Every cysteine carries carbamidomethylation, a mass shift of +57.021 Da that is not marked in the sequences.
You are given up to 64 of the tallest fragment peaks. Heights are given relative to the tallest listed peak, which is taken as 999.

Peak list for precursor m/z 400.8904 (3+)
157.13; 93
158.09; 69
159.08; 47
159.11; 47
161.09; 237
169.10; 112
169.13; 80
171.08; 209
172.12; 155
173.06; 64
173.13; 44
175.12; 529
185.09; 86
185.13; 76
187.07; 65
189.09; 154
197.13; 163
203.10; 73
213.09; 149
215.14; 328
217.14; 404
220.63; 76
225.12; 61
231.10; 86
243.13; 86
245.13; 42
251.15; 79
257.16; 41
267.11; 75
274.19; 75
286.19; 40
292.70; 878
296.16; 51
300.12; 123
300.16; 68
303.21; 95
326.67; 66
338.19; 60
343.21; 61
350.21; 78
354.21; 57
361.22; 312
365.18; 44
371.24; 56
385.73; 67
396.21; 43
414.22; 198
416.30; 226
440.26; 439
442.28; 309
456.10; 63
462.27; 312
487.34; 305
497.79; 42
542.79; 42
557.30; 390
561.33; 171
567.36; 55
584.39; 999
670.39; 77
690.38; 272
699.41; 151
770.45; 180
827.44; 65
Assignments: 175.12 = y1 +R, 303.21 = y2 +K, 416.30 = y3 +L, 487.34 = y4 +A, 584.39 = y5 +P, 292.70 = y5²⁺, 699.41 = y6 +D, 350.21 = y6²⁺, 770.45 = y7 +A, 385.73 = y7²⁺, 442.28 = y8²⁺ +L, 189.09 = b2 +ST, 158.09 = y1-NH3, 286.19 = y2-NH3, 567.36 = y5-NH3, 497.79 = y9-H2O²⁺, 171.08 = b2-H2O, 300.12 = b3-H2O, 161.09 = a2, 157.13 = int LA-CO, 159.08 = int AD-CO, 169.10 = int PA, 185.09 = int DP-CO, 185.13 = int LA, 187.07 = int AD, 203.10 = int TE-CO, 213.09 = int DP, 215.14 = int EL-CO, 225.12 = int EL-H2O, 231.10 = int TE, 243.13 = int EL, 300.16 = int LAD
Leading candidate: STELADPALKR
Confidence in the match: secure
Also possible: n/a
Elemental formula: C51H89N15O18
Bonds covered: 9 of 10
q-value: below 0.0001
Protein match: Peptidase, M48 family (SPO2517, Q5LQH3)
Measured neutral mass: 1199.649 Da
Order taken from the database: S1-T2
Probably co-isolated: DGSLHEVTSVR/3 at m/z 400.54, with 173.06 = b2, 274.19 = y2, 361.22 = y3, 462.27 = y4, 561.33 = y5, 690.38 = y6, 827.44 = y7

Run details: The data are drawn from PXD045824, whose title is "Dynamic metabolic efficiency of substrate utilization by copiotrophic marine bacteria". The study covers Alteromonas macleodii and Ruegeria pomeroyi DSS-3. Recorded for this sample: strain: DSS-3; material: cells; medium: acetate. Digestion protease: trypsin. The instrument used was Orbitrap Fusion.